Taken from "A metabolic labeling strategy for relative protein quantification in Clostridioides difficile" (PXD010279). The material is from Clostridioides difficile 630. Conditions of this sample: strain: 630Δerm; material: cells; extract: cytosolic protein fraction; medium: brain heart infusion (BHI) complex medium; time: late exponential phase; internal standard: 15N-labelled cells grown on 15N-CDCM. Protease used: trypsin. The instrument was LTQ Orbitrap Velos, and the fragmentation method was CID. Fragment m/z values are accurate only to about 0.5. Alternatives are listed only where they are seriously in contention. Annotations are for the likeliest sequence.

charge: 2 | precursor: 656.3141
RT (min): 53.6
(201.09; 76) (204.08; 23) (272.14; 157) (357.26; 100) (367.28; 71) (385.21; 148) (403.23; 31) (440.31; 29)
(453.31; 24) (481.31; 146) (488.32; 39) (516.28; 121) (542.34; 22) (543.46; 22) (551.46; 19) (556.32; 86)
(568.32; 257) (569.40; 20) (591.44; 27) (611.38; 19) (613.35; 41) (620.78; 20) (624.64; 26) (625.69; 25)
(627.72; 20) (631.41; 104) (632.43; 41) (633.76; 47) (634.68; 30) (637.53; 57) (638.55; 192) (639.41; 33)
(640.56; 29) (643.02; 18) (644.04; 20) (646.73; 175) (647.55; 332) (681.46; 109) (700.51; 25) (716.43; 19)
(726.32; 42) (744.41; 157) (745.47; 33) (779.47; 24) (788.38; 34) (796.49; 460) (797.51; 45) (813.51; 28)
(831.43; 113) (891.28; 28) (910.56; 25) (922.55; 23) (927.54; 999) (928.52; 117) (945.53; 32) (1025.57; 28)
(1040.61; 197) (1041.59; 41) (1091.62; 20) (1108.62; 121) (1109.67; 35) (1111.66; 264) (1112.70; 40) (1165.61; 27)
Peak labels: 204.08 y2, 481.31 y4, 568.32 y5, 681.46 y6, 796.49 y7, 927.54 y8, 1040.61 y9, 1111.66 y10, 556.32 y10^2+, 201.09 b2, 272.14 b3, 385.21 b4, 516.28 b5, 631.41 b6, 744.41 b7, 831.43 b8, 945.53 b9, 1108.62 b10, 1165.61 b11, 779.47 y7-NH3, 910.56 y8-NH3, 613.35 b6-H2O, 813.51 b8-H2O, 1091.62 b10-NH3, 357.26 a4, 488.32 a5, 716.43 a7, 647.55 prec-H2O^2+, 569.40 y5 13C, 632.43 b6 13C, 745.47 b7 13C, 797.51 y7 13C, 1041.59 y9 13C, 1109.67 b10 13C, 1112.70 y10 13C
Proposed sequence: AEAIMDLSNYGK - 99%
Mods: none; Matched intensity: 78%; Cleavages seen: 10 of 11; Source protein: Phosphomethylpyrimidine synthase (thiC, Q186R0); Taxon: Clostridioides difficile